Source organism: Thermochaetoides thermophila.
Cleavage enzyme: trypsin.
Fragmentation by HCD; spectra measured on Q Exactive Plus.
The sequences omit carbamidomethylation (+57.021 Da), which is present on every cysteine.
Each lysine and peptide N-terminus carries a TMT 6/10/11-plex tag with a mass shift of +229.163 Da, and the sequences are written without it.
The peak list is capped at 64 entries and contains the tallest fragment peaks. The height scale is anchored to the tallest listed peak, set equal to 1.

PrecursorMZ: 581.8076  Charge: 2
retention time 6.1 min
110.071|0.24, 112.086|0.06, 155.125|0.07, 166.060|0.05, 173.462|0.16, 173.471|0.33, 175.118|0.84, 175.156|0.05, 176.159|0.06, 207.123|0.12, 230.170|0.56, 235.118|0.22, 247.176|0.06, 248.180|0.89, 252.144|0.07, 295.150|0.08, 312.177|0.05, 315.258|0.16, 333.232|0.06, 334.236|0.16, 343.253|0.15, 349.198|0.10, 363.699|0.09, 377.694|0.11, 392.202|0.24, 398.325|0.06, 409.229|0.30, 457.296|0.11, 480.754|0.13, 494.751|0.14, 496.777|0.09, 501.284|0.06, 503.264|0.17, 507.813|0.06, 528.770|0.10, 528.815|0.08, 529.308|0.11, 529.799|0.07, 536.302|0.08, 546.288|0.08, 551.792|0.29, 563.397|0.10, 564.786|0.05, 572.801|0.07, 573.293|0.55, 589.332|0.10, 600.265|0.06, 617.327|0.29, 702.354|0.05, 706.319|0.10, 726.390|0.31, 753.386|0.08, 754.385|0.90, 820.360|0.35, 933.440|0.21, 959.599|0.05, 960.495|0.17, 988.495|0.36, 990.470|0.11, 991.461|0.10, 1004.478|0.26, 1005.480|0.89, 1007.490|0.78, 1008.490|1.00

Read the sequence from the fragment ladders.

Precursor record: m/z 581.8076 | charge 2+ | neutral mass 1161.601 Da.

y ions in order from the C-terminus, measured from water plus a proton (19.018):
y1 175.118: +156.100 = R
y2 312.177: +137.059 = H
y3 409.229: +97.052 = P
y4 546.288: +137.059 = H
y5 706.319: +160.031 = C(+57.02)
y6 820.360: +114.041 = N
From the final y ion to the whole peptide (MH+): 342.25 = L/I with the terminal +229.16

b ladder from the N-terminus, baseline proton = 1.007:
b1 343.253: +342.246 = L/I with the terminal +229.16
b2 457.296: +114.043 = N
b3 617.327: +160.031 = C(+57.02)
b4 754.385: +137.058 = H
b6 988.495: +234.110 = a gap that could be A + Y, or F + S, or H + P
How far from the last b ion to MH+ minus water? 156.10 = R

Matched to LNCHPHR, 1161.603 Da calc. The ladders do not distinguish L from I.

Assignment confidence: almost certain, 99%
Annotated peaks: {"b4": 754.39, "y1": 175.12, "intact tag": 230.17, "parent-NH3^2+": 573.29, "b6": 988.50, "y6": 820.36, "a4": 726.39, "y3": 409.23, "b3": 617.33, "imm H": 110.07, "y3-NH3": 392.20, "a6": 960.50, "a1": 315.26, "b1": 343.25, "b6^2+": 494.75, "b2": 457.30, "b4^2+": 377.69, "a3": 589.33, "y5": 706.32, "y4": 546.29, "y2-NH3": 295.15, "parent-H2O^2+": 572.80, "imm R-NH3": 112.09, "y2": 312.18}